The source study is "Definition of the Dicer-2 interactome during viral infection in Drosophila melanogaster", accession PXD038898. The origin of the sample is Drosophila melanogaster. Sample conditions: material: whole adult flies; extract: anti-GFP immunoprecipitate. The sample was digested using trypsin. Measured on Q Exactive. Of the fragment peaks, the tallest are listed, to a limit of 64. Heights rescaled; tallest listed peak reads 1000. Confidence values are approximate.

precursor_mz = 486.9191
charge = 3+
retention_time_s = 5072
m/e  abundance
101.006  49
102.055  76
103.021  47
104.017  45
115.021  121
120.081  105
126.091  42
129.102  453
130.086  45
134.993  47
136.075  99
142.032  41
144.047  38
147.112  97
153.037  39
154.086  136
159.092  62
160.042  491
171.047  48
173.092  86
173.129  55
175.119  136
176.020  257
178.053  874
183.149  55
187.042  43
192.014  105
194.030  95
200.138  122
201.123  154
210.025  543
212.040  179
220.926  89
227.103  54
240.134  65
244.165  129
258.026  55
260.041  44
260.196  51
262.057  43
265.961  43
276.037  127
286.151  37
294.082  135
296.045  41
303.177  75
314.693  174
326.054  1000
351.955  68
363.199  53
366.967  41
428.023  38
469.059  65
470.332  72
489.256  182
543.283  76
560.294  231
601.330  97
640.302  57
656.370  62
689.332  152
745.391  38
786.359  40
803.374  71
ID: RKEELNEAWQR
Confidence: 0.90
Close rivals: none close
Elemental formula: C62H99N21O20
Monoisotopic mass: 1457.7375 Da
Precursor mass error: -1.4 ppm
Explained intensity: 14%
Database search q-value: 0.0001
Measured neutral mass: 1457.735 Da
What each peak is:
- 102.055: imm. E
- 159.092: imm. W
- 175.119: y1
- 286.151: y2-NH3
- 303.177: y2
- 489.256: y3
- 543.283: b4
- 560.294: y4
- 656.370: b5
- 689.332: y5
- 786.359: y6-NH3
- 803.374: y6